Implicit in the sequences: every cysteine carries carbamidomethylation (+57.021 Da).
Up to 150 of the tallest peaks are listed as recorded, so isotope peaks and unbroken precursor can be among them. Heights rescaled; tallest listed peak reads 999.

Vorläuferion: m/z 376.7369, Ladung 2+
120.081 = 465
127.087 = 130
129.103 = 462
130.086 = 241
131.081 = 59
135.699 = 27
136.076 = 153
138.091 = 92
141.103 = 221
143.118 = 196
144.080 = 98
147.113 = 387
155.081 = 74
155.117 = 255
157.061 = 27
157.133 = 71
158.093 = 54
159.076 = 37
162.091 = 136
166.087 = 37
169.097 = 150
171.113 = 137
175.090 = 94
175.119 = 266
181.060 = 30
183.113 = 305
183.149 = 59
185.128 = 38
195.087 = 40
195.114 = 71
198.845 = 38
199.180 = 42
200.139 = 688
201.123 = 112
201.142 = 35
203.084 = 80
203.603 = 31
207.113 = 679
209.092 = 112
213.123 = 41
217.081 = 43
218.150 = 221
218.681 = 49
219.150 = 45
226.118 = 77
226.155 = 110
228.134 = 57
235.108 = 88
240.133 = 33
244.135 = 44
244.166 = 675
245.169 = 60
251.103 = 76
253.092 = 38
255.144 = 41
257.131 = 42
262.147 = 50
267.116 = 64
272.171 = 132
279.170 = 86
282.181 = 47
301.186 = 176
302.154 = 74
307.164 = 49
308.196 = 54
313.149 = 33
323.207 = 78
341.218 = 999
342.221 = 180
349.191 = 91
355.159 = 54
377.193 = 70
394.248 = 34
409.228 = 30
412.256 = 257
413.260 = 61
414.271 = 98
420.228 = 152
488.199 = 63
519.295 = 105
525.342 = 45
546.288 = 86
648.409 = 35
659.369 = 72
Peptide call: NLIAPPK
How sure: confident, 99%
Precursor mass error: +0.0 ppm
Cleavages seen: 5 of 6
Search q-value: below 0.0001
Observed mass: 751.459 Da
Fragment assignments: y1-18 129.10; y1-17 130.09; y1 147.11; a2 200.14; a2 13C 201.14; y2-18 226.16; b2 228.13; y2 244.17; y2 13C 245.17; IAP internal 282.18; b3-18 323.21; b3 341.22; b3 13C 342.22; b4-18 394.25; b4 412.26; b4 13C 413.26; y5 525.34

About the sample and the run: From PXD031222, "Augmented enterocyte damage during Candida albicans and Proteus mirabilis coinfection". Species in the dataset: Candida albicans and Proteus mirabilis HI4320. The sample: strain: HI4320; medium: KBM cell culture medium; treatment: none (unconditioned medium); time: 5 h. Proteolytic enzyme: trypsin. Tandem mass spectra were obtained on Q Exactive HF.